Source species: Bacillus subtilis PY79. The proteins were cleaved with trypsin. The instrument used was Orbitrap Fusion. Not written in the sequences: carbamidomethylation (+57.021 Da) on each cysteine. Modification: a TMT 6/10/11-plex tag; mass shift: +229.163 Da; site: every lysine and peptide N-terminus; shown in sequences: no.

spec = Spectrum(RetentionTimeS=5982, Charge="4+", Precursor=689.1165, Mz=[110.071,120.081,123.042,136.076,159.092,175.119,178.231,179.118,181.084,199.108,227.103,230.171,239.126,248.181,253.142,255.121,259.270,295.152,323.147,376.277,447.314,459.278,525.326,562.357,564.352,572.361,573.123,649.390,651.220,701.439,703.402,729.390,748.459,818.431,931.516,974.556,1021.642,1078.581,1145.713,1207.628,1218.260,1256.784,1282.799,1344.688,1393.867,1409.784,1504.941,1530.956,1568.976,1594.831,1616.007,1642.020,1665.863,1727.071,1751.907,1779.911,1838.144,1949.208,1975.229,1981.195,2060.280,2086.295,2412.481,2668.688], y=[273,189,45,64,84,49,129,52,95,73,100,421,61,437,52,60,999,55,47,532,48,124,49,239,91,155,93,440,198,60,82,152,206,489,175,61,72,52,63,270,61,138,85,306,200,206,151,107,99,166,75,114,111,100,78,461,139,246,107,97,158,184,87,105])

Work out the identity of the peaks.
110.07 (imm. H), 120.08 (imm. F), 159.09 (imm. W), 199.11 (internal PE-CO), 227.10 (internal PE), 230.17 (whole tag), 323.15 (internal HAN), 376.28 (y1), 459.28 (b2), 562.36 (y2), 572.36 (b3), 649.39 (y3), 703.40 (b4), 729.39 (b10 2+), 748.46 (y4), 818.43 (b5), 931.52 (b6), 974.56 (y6), 1078.58 (b7), 1207.63 (b8), 1344.69 (b9), 1409.78 (y10), 1594.83 (b11), 1665.86 (b12), 1751.91 (a13), 1779.91 (b13)

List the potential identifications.
QTIMDIFEHLHANPEVSWK, 99%

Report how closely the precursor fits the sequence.
The m/z should be 689.1176 in theory, so the error is -1.6 ppm.

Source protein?
Amidohydrolase AmhX (amhX, P54983), residues 10 to 28.